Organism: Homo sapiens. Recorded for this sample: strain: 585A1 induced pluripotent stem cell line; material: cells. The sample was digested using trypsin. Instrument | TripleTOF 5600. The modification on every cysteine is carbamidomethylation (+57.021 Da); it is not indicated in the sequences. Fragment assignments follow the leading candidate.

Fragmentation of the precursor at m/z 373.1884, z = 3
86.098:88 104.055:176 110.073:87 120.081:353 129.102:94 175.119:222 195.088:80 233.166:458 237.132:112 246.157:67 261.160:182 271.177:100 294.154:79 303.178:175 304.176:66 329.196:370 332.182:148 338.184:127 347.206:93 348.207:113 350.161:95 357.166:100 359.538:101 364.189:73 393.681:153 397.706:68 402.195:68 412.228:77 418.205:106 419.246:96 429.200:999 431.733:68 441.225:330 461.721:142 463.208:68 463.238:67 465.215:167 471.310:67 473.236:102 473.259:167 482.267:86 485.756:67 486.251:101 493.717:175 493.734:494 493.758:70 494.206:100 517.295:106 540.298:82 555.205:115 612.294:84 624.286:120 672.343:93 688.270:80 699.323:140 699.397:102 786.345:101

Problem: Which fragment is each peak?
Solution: 175.119 y1 | 303.178 y2 | 418.205 y3 | 612.294 y5 | 699.323 y6 | 350.161 y6++ | 786.345 y7 | 393.681 y7++ | 429.200 y8++ | 261.160 b2 | 463.208 b9-H2O++ | 233.166 a2 | 86.098 imm. L/I | 110.073 imm. H | 120.081 imm. F

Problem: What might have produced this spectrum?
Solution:
- FLASSGHDQR, very likely

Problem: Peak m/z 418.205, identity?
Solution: That's y3 at m/z 418.205, in other words the last 3 residues (DQR), charge 1+.

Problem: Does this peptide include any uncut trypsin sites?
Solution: No missed sites.

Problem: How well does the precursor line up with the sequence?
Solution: Against the calculated m/z of 373.1843, the error is +10.9 ppm.